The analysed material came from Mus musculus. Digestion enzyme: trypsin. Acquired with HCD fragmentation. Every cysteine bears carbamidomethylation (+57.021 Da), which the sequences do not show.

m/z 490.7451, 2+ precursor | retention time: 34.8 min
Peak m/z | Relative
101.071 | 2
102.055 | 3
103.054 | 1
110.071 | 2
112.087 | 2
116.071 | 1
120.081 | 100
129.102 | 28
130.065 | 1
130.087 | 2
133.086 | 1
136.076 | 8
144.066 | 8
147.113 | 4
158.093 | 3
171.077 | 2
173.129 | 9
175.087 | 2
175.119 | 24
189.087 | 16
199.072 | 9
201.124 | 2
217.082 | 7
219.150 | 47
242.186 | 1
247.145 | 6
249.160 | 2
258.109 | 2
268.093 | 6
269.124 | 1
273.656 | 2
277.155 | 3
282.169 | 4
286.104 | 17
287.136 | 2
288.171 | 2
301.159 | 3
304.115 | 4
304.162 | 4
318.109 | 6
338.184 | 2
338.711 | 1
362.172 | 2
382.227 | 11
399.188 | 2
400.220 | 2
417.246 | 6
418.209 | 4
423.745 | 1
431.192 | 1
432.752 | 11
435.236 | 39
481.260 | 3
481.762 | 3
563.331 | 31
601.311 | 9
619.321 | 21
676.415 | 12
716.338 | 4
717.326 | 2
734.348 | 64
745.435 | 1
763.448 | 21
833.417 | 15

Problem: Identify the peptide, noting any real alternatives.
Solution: FVDW(ox)IER
Match probability: 90%

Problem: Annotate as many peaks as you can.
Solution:
| m/z | ion |
|---|---|
| 102.055 | immonium E |
| 112.087 | immonium R-NH3 |
| 120.081 | immonium F |
| 158.093 | y1-NH3 |
| 175.119 | y1 |
| 219.150 | a2 |
| 247.145 | b2 |
| 287.136 | y2-NH3 |
| 301.159 | y4-H2O++ |
| 304.162 | y2 |
| 318.109 | int. DW(ox) |
| 362.172 | b3 |
| 400.220 | y3-NH3 |
| 417.246 | y3 |
| 431.192 | int. DW(ox)I |
| 601.311 | y4-H2O |
| 619.321 | y4 |
| 716.338 | y5-H2O |
| 717.326 | y5-NH3 |
| 734.348 | y5 |
| 833.417 | y6 |

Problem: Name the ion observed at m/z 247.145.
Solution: m/z 247.145 is assigned as b2, that is, the first 2 residues (FV), charge 1+.

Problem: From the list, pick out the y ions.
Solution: y1, y2, y3, y4, y5 and y6.

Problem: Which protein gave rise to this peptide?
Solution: Plasminogen (Plg, P20918), residues 801 to 807.